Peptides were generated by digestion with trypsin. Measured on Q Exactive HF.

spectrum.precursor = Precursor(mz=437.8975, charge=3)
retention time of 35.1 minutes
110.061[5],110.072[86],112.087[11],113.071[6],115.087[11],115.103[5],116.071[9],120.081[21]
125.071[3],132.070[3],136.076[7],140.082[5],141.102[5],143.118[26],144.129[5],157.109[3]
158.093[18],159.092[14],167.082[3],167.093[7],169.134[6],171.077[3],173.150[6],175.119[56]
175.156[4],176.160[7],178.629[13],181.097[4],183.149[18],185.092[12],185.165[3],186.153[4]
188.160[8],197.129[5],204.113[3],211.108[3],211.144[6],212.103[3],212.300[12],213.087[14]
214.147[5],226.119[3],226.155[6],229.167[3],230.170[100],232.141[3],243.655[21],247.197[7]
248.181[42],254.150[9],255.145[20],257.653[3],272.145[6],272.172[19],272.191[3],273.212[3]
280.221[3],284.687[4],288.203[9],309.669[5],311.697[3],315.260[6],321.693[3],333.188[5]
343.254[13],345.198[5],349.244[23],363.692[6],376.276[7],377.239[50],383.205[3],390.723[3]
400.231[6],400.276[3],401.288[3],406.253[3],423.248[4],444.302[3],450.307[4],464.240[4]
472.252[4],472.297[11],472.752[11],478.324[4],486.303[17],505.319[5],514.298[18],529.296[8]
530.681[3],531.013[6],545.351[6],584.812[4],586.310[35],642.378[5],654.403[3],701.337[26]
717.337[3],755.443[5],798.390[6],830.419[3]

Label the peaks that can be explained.
y_1 (175.119), y_2 (272.172), y_3 (400.231), y_4 (586.310), y_5 (701.337), y_6 (798.390), b_1 (377.239), b_2 (514.298), b_2^2+ (257.653), b_4^2+ (363.692), y_1-18 (157.109), y_1-17 (158.093), y_2-17 (255.145), y_3-17 (383.205), a_1 (349.244), a_2 (486.303), internal PD-28 (185.092), internal PD (213.087), internal QP (226.119), imm H (110.072), imm R-17 (112.087), imm F (120.081), imm W (159.092), cleaved tag (230.170)

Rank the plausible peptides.
(tmt)-FHPDWQPR
Reliability: firm
Not ruled out: none found

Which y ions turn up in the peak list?
y1, y2, y3, y4, y5 and y6.

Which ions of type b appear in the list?
b1, b2 and b4.